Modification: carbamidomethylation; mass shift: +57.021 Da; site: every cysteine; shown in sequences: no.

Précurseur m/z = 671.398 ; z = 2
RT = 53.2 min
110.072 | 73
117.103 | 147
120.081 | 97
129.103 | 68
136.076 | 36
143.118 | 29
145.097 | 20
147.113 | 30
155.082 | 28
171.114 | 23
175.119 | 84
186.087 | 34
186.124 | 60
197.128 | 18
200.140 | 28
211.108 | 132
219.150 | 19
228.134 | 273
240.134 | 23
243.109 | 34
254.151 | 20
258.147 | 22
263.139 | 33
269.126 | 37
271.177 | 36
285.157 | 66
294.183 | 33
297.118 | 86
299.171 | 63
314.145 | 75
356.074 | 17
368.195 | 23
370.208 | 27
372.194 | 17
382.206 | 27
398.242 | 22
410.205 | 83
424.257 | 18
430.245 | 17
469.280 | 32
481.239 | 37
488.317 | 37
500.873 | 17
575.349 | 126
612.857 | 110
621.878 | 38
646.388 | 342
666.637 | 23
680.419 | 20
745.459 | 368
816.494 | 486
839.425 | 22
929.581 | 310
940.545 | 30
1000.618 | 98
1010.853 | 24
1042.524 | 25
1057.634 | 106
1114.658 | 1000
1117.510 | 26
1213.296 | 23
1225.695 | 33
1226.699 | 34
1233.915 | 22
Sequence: VQGGALAVASSLLR - 0.99
Mods: none
Chemical formula: C58H104N18O18
Calculated monoisotopic mass: 1340.7776 Da
Backbone bonds with an ion: 10 of 13
From protein: Oxidative stress-induced growth inhibitor 1 (OSGIN1, Q9UJX0)
Organism: Homo sapiens
Observed mass: 1340.781 Da
What each peak is:
143.118	int. AV-CO
171.114	int. AV
175.119	y1
186.087	int. QG
200.140	a2
211.108	b2-NH3
228.134	b2
240.134	int. VAS-H2O
243.109	int. QGG
258.147	int. VAS
271.177	y2-NH3
285.157	b3
299.171	int. GGAL
314.145	int. QGGA
488.317	y4
575.349	y5
612.857	y13-H2O 2+
646.388	y6
745.459	y7
816.494	y8
929.581	y9
1000.618	y10
1057.634	y11
1114.658	y12
1225.695	y13-NH3
1226.699	y13-NH3 isotope

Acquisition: Biological source: Homo sapiens. Fragmentation was done with HCD.